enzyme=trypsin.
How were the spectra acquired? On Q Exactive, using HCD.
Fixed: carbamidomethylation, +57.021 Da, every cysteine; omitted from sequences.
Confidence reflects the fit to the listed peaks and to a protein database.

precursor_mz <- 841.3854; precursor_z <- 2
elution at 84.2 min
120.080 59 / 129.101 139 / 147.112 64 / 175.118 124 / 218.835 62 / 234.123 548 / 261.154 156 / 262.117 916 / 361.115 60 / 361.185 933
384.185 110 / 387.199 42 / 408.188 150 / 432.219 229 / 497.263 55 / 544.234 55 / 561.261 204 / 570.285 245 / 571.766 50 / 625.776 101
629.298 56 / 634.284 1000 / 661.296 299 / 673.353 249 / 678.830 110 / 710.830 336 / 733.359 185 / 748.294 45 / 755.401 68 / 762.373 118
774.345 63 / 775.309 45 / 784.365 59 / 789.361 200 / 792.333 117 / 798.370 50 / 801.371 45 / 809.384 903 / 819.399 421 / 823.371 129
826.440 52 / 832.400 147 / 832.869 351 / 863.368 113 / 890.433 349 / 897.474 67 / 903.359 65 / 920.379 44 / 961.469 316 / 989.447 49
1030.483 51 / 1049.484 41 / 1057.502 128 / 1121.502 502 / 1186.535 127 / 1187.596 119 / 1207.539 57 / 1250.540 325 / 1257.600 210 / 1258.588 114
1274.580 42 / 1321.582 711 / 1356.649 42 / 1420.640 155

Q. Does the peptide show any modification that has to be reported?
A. Yes. To report: oxidation on M13.

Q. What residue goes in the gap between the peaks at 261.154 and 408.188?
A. For a gap of 147.034, the match is methionine (M) with oxidation, with residue mass 147.035.

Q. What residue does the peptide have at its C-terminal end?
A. Lysine [K].

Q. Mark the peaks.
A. 147.112: y1, 261.154: y2, 408.188: y3, 634.284: y5, 762.373: y6, 819.399: y7, 890.433: y8, 961.469: y9, 1121.502: y10, 1250.540: y11, 625.776: y11 2+, 1321.582: y12, 661.296: y12 2+, 1420.640: y13, 710.830: y13 2+, 784.365: y14 2+, 262.117: b2, 361.185: b3, 432.219: b4, 561.261: b5, 792.333: b7, 863.368: b8, 920.379: b9, 1274.580: b12, 129.101: y1-H2O, 570.285: y5-CH4SO, 755.401: y7-CH4SO, 826.440: y8-CH4SO, 897.474: y9-CH4SO, 1057.502: y10-CH4SO, 629.298: y12-CH4SO 2+, 1356.649: y13-CH4SO, 678.830: y13-CH4SO 2+, 544.234: b5-NH3, 775.309: b7-NH3, 903.359: b9-NH3, 1030.483: b10-H2O, 234.123: a2, 809.384: p-CH4SO 2+, 832.869: p-NH3 2+, 361.115: internal AEC, 120.080: F immonium

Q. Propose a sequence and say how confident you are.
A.
1. NFVAECAAGKPEM[Oxidation]NK - firm, 99%

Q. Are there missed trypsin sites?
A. No.

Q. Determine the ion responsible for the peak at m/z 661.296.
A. At m/z 661.296: y12 2+, corresponding to the last 12 residues (AECAAGKPEMNK), charge 2+.

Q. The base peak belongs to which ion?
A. You are looking at y5 at m/z 634.284, which corresponds to the last 5 residues (PEMNK), charge 1+.

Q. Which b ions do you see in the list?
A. b2, b3, b4, b5, b7, b8, b9 and b12.